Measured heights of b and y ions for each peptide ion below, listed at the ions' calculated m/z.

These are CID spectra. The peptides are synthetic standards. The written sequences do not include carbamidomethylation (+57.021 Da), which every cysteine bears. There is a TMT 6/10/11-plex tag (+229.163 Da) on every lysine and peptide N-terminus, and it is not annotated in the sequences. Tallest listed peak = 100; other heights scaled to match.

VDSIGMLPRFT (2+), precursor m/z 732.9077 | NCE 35
267.134 1 y2
329.239 16 b1
423.235 1 y3
444.266 90 b2
520.288 23 y4
531.298 23 b3
599.844 100 b9 2+
633.372 14 y5
644.382 21 b4
673.379 32 b10 2+
701.403 25 b5
764.412 6 y6
821.434 33 y7
832.444 54 b6
934.518 13 y8
945.528 78 b7
1021.550 99 y9
1042.580 1 b8
1136.577 32 y10

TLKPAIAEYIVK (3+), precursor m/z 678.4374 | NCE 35
331.218 6 b1
376.276 40 y1
401.284 38 b3 2+
444.302 8 b2
449.810 4 b4 2+
475.344 66 y2
476.289 11 y6 2+
485.328 40 b5 2+
532.831 6 y7 2+
541.871 75 b6 2+
568.350 2 y8 2+
577.389 49 b7 2+
588.428 36 y3
616.876 7 y9 2+
641.910 100 b8 2+
723.442 98 b9 2+
751.492 36 y4
779.984 52 b10 2+
795.505 5 y10 2+
801.560 8 b3
829.518 27 b11 2+
852.047 12 y11 2+
880.534 18 y5
898.613 2 b4
951.571 32 y6
969.650 5 b5
1064.655 7 y7
1082.734 2 b6
1153.771 2 b7
1232.745 15 y9
1282.813 2 b8

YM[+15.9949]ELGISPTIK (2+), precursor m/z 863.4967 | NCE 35
376.276 50 y1
393.234 17 b1
669.312 33 b3
687.460 83 y4
774.492 100 y5
782.396 33 b4
839.417 17 b5
887.576 17 y6
944.598 67 y7
952.501 50 b6
1039.533 33 b7
1057.682 33 y8
1350.718 17 b10

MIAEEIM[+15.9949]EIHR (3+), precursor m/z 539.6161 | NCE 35
175.119 18 y1
213.135 5 y3 2+
277.656 2 y4 2+
312.178 25 y2
351.174 18 y5 2+
361.211 7 b1
407.716 23 y6 2+
425.262 26 y3
472.237 18 y7 2+
474.295 23 b2
545.332 25 b3
554.305 39 y4
572.277 10 y9 2+
628.819 3 y10 2+
674.374 39 b4
701.340 66 y5
721.865 43 b10 2+
803.417 100 b5
814.424 11 y6
916.501 26 b6
943.467 3 y7
1063.536 3 b7
1192.579 3 b8
1305.663 5 b9

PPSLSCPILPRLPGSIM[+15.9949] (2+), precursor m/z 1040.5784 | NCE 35
511.308 5 b3
520.244 7 y5
556.828 2 y10 2+
605.355 4 y11 2+
624.392 10 b4
633.328 3 y6
685.370 3 y12 2+
711.424 20 b5
724.418 22 b11 2+
728.886 4 y13 2+
780.960 13 b12 2+
785.428 8 y14 2+
789.429 5 y7
828.944 7 y15 2+
829.487 7 b13 2+
857.997 12 b14 2+
871.455 27 b6
877.471 5 y16 2+
886.482 34 y8
901.513 48 b15 2+
958.055 100 b16 2+
968.507 13 b7
999.566 50 y9
1081.591 27 b8
1112.650 3 y10
1194.675 63 b9
1209.702 22 y11
1291.728 4 b10
1369.733 10 y12
1447.829 4 b11
1456.765 7 y13
1560.913 10 b12
1569.849 3 y14
1656.881 1 y15
1753.934 7 y16

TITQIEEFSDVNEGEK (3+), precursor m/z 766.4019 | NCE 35
331.218 3 b1
376.276 62 y1
403.216 3 y5 2+
444.302 12 b2
452.750 3 y6 2+
505.318 24 y2
510.264 2 y7 2+
545.350 16 b3
553.780 5 y8 2+
562.340 95 y3
627.314 10 y9 2+
673.408 24 b4
691.382 41 y4
756.357 9 y11 2+
786.492 40 b5
805.425 100 y5
812.899 2 y12 2+
904.494 14 y6
915.535 29 b6
1019.521 14 y7
1044.578 50 b7
1106.553 9 y8
1191.646 22 b8
1278.678 5 b9
1393.705 9 b10
1492.773 12 b11

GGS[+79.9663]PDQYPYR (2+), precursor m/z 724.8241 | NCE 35
287.192 3 b1
344.213 6 b2
435.235 17 y3
511.211 9 b3
553.221 1 y8 2+
581.732 3 y9 2+
598.298 23 y4
608.264 2 b4
726.357 6 y5
851.350 12 b6
938.437 100 y7
1014.413 15 b7
1105.435 1 y8
1274.529 5 b9

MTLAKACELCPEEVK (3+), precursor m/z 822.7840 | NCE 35
302.697 1 y3 2+
361.211 9 b1
376.276 46 y1
415.745 10 y5 2+
462.258 8 b2
475.344 26 y2
495.760 4 y6 2+
502.322 17 b5 2+
537.841 14 b6 2+
575.342 12 b3
604.387 26 y3
616.823 14 y8 2+
617.856 27 b7 2+
646.380 10 b4
682.378 100 b8 2+
696.839 3 y9 2+
732.357 5 y10 2+
733.429 17 y4
738.920 56 b9 2+
830.482 54 y5
867.461 4 b11 2+
910.986 6 y11 2+
931.983 17 b12 2+
946.505 18 y12 2+
990.513 35 y6
996.504 32 b13 2+
1003.047 8 y13 2+
1003.637 14 b5
1046.038 31 b14 2+
1053.571 29 y14 2+
1074.675 4 b6
1103.597 18 y7
1232.639 8 y8
1234.705 4 b7
1363.748 3 b8
1392.670 5 y9
1463.707 5 y10
1476.832 6 b9
1636.863 5 b10